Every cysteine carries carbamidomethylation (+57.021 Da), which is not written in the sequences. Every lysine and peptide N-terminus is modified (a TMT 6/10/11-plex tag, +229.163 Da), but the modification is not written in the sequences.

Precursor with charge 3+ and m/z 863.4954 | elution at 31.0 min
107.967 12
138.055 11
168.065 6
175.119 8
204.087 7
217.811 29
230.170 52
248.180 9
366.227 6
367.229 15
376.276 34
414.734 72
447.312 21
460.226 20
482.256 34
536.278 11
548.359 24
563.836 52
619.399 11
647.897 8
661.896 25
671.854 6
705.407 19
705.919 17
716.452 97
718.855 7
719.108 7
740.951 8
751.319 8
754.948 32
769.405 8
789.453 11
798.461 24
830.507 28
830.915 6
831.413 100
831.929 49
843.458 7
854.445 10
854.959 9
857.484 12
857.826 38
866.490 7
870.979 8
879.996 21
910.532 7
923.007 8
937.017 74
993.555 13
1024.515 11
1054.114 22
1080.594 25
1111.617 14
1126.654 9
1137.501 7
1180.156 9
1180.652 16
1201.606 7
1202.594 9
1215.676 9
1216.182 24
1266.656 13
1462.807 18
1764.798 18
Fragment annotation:
tag ion 230.17
b1 367.23
y1 376.28
y2 447.31
b2 482.26
y3 548.36
b6++ 563.84
y4 619.40
b8++ 661.90
b9++ 705.41
y5 716.45
b10++ 754.95
b5 769.41
b11-H2O++ 789.45
b11++ 798.46
y6 830.51
parent-H2O+++ 857.48
parent-NH3+++ 857.83
b12-H2O++ 870.98
b12++ 880.00
y13++ 910.53
b13++ 937.02
y7 993.56
y16++ 1054.11
y8 1080.59
y17++ 1111.62
b6 1126.65
y12 1462.81
Likeliest peptide: HDSSLKPVSVSYNPATAK - 99%
Modified residues: only the fixed ones
Molecular formula: C107[13C]12H193N26[15N]3O34
Calculated mass: 2587.4578 Da
Precursor mass error: +2.5 ppm
Cleavages seen: 14 of 17
Protein: Carbonic anhydrase 1 (Ca1, B0BNN3)
Protein's organism: Rattus norvegicus

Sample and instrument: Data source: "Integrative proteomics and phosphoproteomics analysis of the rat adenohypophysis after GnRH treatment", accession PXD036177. Sample species: Rattus norvegicus. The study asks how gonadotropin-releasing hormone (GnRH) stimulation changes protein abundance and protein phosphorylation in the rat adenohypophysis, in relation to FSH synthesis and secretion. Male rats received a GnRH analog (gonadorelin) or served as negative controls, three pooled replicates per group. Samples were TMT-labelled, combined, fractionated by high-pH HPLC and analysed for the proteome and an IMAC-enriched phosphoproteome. Experimental condition: material: adenohypophysis; multiplexed conditions: negative control and GnRH (gonadorelin) treated. Proteins were digested with trypsin. The instrument in this experiment was Q Exactive HF; ions were fragmented by HCD.